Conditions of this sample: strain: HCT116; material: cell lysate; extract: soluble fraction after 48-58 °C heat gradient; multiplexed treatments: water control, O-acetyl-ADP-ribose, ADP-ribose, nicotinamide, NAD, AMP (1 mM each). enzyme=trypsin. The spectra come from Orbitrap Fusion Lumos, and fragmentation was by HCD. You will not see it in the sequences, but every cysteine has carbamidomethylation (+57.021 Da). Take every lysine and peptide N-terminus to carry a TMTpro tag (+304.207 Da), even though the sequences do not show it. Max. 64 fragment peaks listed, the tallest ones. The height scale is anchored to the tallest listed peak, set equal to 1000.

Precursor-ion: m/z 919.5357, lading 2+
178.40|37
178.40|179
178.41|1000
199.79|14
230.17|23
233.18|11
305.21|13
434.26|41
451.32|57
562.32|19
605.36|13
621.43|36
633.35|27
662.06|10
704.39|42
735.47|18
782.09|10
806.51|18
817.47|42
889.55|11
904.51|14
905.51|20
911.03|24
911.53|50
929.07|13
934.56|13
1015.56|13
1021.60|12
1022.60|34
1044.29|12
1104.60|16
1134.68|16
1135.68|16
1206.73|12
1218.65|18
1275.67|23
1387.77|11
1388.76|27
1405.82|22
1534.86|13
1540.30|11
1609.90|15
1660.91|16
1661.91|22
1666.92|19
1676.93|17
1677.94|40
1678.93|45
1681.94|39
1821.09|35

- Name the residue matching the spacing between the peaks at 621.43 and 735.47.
  Gap: 114.04 | Match: asparagine (N) | Residue mass: 114.04

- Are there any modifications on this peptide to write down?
  No, none to report.

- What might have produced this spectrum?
  1. EQAALSQANGIK | 99%

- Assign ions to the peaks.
  * 305.21 = intact tag
* 434.26 = b_1
* 451.32 = y_1
* 562.32 = b_2
* 605.36 = a_3
* 621.43 = y_3
* 633.35 = b_3
* 704.39 = b_4
* 735.47 = y_4
* 806.51 = y_5
* 817.47 = b_5
* 904.51 = b_6
* 934.56 = y_6
* 1021.60 = y_7
* 1134.68 = y_8
* 1135.68 = y_8+i

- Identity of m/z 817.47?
  At m/z 817.47: b_5, corresponding to the first 5 residues (EQAAL), charge 1+.

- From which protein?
  Tripartite motif-containing protein 16-like protein (TRIM16L, Q309B1), residues 25 to 36; the same sequence is also encoded elsewhere (other genes: 1).

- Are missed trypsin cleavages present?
  No, none.